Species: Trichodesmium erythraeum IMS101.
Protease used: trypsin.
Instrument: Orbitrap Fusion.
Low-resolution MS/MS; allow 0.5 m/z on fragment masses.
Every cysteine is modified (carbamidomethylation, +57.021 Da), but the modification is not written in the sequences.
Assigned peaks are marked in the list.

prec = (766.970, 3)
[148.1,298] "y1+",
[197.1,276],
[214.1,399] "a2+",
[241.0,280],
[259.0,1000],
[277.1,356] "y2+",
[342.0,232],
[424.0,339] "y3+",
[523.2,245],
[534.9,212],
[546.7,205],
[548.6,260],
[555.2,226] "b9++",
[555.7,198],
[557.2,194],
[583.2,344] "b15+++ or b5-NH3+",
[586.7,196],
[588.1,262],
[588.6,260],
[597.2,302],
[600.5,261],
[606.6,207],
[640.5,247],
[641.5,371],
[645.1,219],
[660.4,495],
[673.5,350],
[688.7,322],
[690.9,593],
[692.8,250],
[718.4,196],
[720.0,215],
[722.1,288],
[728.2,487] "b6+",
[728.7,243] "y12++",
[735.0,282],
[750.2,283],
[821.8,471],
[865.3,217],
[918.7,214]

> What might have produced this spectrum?
QIDNEKDHETNGYDSEM(ox)EE
Confidence in the match: confident, 99%
Other candidates: -

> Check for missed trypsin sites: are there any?
The missed-cleavage count is 1, with no cut after K6.

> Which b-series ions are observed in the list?
b6 and b9.